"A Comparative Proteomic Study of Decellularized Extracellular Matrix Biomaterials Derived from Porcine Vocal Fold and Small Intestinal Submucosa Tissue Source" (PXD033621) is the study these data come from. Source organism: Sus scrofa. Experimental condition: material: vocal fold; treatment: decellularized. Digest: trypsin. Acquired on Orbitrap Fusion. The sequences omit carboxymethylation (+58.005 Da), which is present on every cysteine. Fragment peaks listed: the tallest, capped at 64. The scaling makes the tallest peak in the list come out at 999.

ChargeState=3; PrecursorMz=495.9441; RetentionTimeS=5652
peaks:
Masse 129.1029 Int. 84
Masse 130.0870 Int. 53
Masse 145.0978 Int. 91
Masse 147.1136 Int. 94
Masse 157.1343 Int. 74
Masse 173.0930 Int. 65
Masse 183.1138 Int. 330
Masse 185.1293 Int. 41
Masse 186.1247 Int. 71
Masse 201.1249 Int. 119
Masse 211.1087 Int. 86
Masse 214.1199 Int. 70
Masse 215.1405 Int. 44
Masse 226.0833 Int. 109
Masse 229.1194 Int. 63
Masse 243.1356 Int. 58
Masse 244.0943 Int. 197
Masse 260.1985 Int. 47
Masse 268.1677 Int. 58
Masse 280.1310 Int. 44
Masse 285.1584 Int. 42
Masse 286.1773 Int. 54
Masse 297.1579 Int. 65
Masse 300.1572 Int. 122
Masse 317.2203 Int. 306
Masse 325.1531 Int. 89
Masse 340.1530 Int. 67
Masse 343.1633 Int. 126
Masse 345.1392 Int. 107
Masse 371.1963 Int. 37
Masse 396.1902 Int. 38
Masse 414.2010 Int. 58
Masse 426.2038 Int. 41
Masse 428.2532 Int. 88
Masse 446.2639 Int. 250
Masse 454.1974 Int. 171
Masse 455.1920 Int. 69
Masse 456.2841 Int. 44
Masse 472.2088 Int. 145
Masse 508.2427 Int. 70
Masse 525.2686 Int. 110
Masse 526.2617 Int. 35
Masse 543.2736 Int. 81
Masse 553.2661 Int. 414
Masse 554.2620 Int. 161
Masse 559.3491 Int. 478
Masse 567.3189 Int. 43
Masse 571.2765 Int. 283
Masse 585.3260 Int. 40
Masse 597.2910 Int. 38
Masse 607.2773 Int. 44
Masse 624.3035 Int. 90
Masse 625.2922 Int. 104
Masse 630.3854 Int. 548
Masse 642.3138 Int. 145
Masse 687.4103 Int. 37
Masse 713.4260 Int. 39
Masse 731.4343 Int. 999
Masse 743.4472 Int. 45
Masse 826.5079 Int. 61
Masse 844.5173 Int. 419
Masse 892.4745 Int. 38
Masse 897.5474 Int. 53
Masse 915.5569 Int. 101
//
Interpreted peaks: 147.1136 is y(1) +K; 260.1985 is y(2) +L; 317.2203 is y(3) +G; 446.2639 is y(4) +E; 559.3491 is y(5) +L; 630.3854 is y(6) +A; 731.4343 is y(7) +T; 844.5173 is y(8) +I; 915.5569 is y(9) +A; 229.1194 is b(2) +EV; 472.2088 is b(4) +EN; 571.2765 is b(5) +V; 642.3138 is b(6) +A; 129.1029 is y(1)-H2O; 130.0870 is y(1)-NH3; 428.2532 is y(4)-H2O; 713.4260 is y(7)-H2O; 826.5079 is y(8)-H2O; 897.5474 is y(9)-H2O; 211.1087 is b(2)-H2O; 340.1530 is b(3)-H2O; 454.1974 is b(4)-H2O; 553.2661 is b(5)-H2O; 624.3035 is b(6)-H2O; 625.2922 is b(6)-NH3; 201.1249 is a(2); 145.0978 is internal TA-CO; 157.1343 is internal AI-CO; 173.0930 is internal TA; 185.1293 is internal AI; 186.1247 is internal NV-CO; 214.1199 is internal NV; 215.1405 is internal IT; 226.0833 is internal EN-H2O; 243.1356 is internal LE; 244.0943 is internal EN; 268.1677 is internal AIT-H2O; 285.1584 is internal NVA; 286.1773 is internal AIT; 300.1572 is internal LEG; 325.1531 is internal VEN-H2O; 343.1633 is internal VEN; 371.1963 is internal ALEG; 414.2010 is internal ENVA
Candidate: EVENVAITALEGLK - near certain, 99%
Mods: none | Formula: C65H112N16O23 | Precursor mass error: +1.2 ppm | Explained intensity: 82% | Backbone bonds with an ion: 11 of 13 | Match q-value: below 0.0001 | Precursor neutral mass: 1484.810 Da | Order taken from the database: E1-V2, E3-N4